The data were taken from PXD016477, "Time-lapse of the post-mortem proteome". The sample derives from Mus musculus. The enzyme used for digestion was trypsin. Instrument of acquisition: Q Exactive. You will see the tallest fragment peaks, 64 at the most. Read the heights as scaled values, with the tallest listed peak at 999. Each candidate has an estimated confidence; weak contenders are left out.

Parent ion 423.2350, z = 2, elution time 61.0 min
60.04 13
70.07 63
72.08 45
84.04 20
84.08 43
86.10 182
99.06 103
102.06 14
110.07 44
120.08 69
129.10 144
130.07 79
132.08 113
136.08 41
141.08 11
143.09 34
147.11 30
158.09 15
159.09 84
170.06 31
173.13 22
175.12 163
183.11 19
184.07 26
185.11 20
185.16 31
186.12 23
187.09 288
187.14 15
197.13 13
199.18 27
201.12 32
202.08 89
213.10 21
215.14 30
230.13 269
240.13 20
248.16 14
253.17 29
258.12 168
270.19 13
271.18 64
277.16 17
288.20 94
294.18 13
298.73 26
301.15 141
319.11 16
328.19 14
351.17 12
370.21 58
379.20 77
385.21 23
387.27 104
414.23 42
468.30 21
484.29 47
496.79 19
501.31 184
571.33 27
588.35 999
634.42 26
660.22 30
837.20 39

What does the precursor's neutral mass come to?
844.455 Da, which is the difference m/z − 1.00728 multiplied by 2.

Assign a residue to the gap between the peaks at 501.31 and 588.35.
With a residue mass of 87.03, serine (S) matches the gap of 87.04.

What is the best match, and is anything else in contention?
#1 AWSNVLR: 99%

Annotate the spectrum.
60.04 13 S immonium
70.07 63 unknown
72.08 45 V immonium
84.04 20 unknown
84.08 43 unknown
86.10 182 L/I immonium
99.06 103 unknown
102.06 14 unknown
110.07 44 unknown
120.08 69 unknown
129.10 144 unknown
130.07 79 unknown
132.08 113 unknown
136.08 41 unknown
141.08 11 unknown
143.09 34 unknown
147.11 30 unknown
158.09 15 y1-17
159.09 84 W immonium
170.06 31 unknown
173.13 22 unknown
175.12 163 y1
183.11 19 unknown
184.07 26 unknown
185.11 20 unknown
185.16 31 unknown
186.12 23 unknown
187.09 288 unknown
187.14 15 unknown
197.13 13 unknown
199.18 27 unknown
201.12 32 unknown
202.08 89 internal-SN
213.10 21 unknown
215.14 30 unknown
230.13 269 a2
240.13 20 unknown
248.16 14 unknown
253.17 29 unknown
258.12 168 b2
270.19 13 y2-18
271.18 64 y2-17
277.16 17 unknown
288.20 94 y2
294.18 13 unknown
298.73 26 unknown
301.15 141 internal-SNV
319.11 16 unknown
328.19 14 unknown
351.17 12 unknown
370.21 58 unknown
379.20 77 y6-17^2
385.21 23 unknown
387.27 104 y3
414.23 42 prec-18^2
468.30 21 unknown
484.29 47 y4-17
496.79 19 unknown
501.31 184 y4
571.33 27 unknown
588.35 999 y5
634.42 26 unknown
660.22 30 unknown
837.20 39 unknown

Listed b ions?
b2.

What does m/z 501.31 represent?
The peak at m/z 501.31 comes from y4, that is, the last 4 residues (NVLR), charge 1+.

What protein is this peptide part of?
ADP/ATP translocase 1 (Slc25a4, P48962), residues 274 to 280; it is shared, with other genes numbering 1.